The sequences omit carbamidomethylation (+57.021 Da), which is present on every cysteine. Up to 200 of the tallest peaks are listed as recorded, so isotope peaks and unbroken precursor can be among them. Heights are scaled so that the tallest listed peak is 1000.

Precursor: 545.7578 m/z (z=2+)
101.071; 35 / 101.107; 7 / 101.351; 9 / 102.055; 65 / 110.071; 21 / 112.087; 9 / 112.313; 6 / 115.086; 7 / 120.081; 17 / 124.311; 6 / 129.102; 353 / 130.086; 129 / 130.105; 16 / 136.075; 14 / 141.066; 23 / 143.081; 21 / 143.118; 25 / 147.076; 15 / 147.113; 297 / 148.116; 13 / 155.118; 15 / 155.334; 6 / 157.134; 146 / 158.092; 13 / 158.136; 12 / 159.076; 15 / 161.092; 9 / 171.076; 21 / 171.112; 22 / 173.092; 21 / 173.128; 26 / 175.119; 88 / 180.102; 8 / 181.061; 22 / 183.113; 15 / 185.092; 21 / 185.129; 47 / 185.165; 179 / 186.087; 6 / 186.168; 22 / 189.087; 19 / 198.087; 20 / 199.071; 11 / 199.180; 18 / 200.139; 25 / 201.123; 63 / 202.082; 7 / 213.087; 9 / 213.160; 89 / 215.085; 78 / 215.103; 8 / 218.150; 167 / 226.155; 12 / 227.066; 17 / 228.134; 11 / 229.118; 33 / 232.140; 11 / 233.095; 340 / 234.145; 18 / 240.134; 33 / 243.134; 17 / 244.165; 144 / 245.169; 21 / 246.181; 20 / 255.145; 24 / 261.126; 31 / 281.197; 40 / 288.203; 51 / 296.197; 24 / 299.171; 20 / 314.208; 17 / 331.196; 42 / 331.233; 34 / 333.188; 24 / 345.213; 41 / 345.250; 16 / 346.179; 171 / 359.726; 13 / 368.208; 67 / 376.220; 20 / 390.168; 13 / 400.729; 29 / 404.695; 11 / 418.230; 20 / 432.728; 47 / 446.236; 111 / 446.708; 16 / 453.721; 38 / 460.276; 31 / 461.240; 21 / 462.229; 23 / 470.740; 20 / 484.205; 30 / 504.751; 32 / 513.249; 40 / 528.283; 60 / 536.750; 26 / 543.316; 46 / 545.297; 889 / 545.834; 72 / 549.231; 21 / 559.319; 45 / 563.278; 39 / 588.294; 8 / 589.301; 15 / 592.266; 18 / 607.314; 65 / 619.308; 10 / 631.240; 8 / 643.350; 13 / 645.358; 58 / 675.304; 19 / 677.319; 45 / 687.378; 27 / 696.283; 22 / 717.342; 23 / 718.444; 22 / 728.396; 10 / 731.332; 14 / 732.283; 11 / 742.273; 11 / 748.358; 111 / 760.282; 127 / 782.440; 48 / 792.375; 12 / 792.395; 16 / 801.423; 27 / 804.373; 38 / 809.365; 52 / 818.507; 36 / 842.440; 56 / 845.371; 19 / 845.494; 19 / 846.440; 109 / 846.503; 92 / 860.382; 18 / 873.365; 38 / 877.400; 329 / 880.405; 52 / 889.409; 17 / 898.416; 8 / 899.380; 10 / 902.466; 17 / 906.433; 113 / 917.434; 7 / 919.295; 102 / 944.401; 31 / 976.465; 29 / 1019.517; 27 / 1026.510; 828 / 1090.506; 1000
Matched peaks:
147.113: y1
218.150: y2
331.233: y3
460.276: y4
607.314: y5
368.208: y6(2+)
432.728: y7(2+)
227.066: b2
484.205: b4
631.240: b5
760.282: b6
873.365: b7
944.401: b8
129.102: y1-H2O
130.086: y1-NH3
200.139: y2-H2O
201.123: y2-NH3
314.208: y3-NH3
543.316: y5-CH4SO
589.301: y5-H2O
846.440: y7-H2O
400.729: y7-CH4SO(2+)
696.283: b6-CH4SO
742.273: b6-H2O
809.365: b7-CH4SO
880.405: b8-CH4SO
199.071: a2
732.283: a6
845.371: a7
536.750: precursor-H2O(2+)
1090.506: precursor
101.071: imm(Q)
101.107: imm(K)
102.055: imm(E)
130.105: y1-H2O 13C
148.116: y1 13C
First choice: [Gln->pyro-Glu]-QDEKM[Oxidation]ELAK (high, 99%)
Elemental formula: C45H75N11O18S; Intensity explained: 34%; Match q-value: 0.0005; Order not fixed by the main ion series: Q1-D2

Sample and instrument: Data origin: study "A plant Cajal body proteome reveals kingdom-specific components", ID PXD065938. Taxonomy: Nicotiana benthamiana. Sample conditions: material: leaf nuclear fractions and isolated Cajal bodies; extract: fluorescence-activated sorted nuclei and particles, crosslink reversed; method: label-free, Orbitrap Exploris 480, top20 HCD; pooled peak list. The protease used was trypsin. Fragments with a clear isotope pattern were recalculated as singly charged ions.